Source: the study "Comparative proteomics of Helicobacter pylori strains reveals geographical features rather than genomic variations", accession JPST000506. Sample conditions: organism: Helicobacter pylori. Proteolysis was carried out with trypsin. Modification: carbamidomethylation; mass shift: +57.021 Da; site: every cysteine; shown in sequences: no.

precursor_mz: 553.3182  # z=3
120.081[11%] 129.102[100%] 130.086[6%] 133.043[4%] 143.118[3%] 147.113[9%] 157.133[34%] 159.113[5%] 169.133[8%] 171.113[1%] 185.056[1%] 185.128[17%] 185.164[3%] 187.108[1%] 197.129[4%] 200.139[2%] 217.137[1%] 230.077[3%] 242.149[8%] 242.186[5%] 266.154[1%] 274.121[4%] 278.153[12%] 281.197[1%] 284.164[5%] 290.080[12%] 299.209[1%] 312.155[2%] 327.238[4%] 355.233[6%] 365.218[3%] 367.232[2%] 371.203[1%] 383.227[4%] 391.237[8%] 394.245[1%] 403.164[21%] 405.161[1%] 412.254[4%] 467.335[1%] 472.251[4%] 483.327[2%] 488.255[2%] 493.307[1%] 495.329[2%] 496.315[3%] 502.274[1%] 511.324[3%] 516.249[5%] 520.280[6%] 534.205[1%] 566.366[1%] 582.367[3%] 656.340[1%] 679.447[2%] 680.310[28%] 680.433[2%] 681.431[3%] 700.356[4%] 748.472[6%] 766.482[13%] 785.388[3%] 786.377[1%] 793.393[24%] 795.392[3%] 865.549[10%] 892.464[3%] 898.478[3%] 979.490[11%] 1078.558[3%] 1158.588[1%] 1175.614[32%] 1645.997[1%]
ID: LAGLKPVSVICEIMK, probability 0.99
Modified residues: only the fixed ones | Theoretical neutral mass: 1656.9307 Da | Precursor mass error: +1.3 ppm | Explained intensity: 85% | Cleavages seen: 13 of 14 | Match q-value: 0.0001 | Protein match: 3,4-dihydroxy-2-butanone 4-phosphate synthase (ribB, O25484) | Protein positions: 152-166 | Neutral mass: 1656.933 Da | Order not fixed by the main ion series: L1-A2
Interpreted peaks: y1-H2O 129.10 | y1-NH3 130.09 | Imm-C(cam) 133.04 | internal-GL-CO 143.12 | y1 147.11 | a2 157.13 | internal-VS-CO 159.11 | internal-PV-CO 169.13 | internal-GL 171.11 | b2 185.13 | internal-VS 187.11 | internal-PV 197.13 | b3 242.15 | internal-LK 242.19 | internal-IC 274.12 | y2 278.15 | internal-CE 290.08 | internal-GLK 299.21 | a4 327.24 | b4 355.23 | internal-PVSV 383.23 | y3 391.24 | internal-ICE 403.16 | internal-KPVS 412.25 | b5 483.33 | internal-PVSVI 496.32 | internal-ICEI 516.25 | y4 520.28 | internal-CEIM 534.21 | internal-PVSVIC 656.34 | b7 679.45 | y5 680.31 | b8-H2O 748.47 | b8 766.48 | y6 793.39 | b9 865.55 | y7 892.46 | y8 979.49 | y9 1078.56 | y10-NH3 1158.59 | y10 1175.61